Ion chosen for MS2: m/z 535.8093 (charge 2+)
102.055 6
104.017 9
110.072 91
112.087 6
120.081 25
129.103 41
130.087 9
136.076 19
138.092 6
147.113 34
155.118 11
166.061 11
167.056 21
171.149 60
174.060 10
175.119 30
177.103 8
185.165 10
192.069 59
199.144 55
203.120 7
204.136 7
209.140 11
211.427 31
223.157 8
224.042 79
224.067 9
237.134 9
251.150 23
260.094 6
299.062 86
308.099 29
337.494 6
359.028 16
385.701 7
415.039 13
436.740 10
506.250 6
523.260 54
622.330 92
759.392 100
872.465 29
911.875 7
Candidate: VVIHVSNFR
Est. probability: 99%
PTMs: none | Molecular formula: C49H79N15O12 | Monoisotopic mass: 1069.6033 Da | Precursor error: +0.7 ppm | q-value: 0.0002
Ions assigned: 110.072 is imm. H, 112.087 is imm. R-NH3, 120.081 is imm. F, 171.149 is a(2), 175.119 is y(1), 199.144 is b(2), 209.140 is internal HV-CO, 223.157 is internal IH-CO, 237.134 is internal HV, 251.150 is internal IH, 436.740 is y(7)++, 523.260 is y(4), 622.330 is y(5), 759.392 is y(6), 872.465 is y(7)

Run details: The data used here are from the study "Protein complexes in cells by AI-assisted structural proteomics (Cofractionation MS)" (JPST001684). The material is from Bacillus subtilis subsp. subtilis str. 168. Digested with trypsin. Instrument of acquisition: Q Exactive.